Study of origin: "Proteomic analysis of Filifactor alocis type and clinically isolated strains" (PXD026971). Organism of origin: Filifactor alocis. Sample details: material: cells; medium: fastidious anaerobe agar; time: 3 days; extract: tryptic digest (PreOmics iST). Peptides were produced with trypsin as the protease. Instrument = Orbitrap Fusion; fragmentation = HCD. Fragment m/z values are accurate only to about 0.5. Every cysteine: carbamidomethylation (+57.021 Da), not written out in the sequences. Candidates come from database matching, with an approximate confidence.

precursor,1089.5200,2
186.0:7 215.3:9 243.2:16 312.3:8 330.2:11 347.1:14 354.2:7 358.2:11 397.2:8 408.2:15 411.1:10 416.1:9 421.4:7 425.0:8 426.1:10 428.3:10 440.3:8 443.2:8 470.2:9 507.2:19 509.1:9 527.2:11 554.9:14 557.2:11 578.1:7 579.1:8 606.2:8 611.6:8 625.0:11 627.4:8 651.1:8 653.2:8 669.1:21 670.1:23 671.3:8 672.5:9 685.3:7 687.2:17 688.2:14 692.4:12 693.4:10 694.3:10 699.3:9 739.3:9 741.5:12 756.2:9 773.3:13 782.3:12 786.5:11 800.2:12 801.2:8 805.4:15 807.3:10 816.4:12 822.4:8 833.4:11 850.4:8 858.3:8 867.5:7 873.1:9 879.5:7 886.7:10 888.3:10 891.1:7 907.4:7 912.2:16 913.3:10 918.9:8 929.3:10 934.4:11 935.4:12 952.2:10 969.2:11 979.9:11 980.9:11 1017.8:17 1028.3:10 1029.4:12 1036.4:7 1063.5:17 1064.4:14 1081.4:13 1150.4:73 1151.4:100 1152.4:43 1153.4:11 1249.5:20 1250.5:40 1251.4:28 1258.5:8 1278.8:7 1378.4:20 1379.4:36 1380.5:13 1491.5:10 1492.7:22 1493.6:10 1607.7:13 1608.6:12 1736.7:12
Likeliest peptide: ANGSLEDLEVSEEINACSIK
Certainty: high, 99%
Alternatives: n/a
Modifications: only the fixed ones
Molecular formula: C89H148N24O37S
Theoretical neutral mass: 2177.0158 Da
Explained intensity: 28%
Observed mass: 2177.025 Da
Order not fixed by the main ion series: A1-N2, G3-L5, E6-D7, S18-K20
Peak assignments: 186.0 is b2, 243.2 is b3 or y2-NH3, 330.2 is b4 or y3-NH3, 347.1 is y3, 425.0 is b5-H2O, 426.1 is b5-NH3, 443.2 is b5, 507.2 is y4, 578.1 is y5, 670.1 is b7-NH3, 671.3 is b7-NH3+i, 687.2 is b7, 692.4 is y6, 782.3 is b8-H2O, 800.2 is b8, 805.4 is y7, 929.3 is b9, 934.4 is y8, 1028.3 is b10, 1063.5 is y9, 1064.4 is y9+i, 1150.4 is y10, 1249.5 is y11, 1378.4 is y12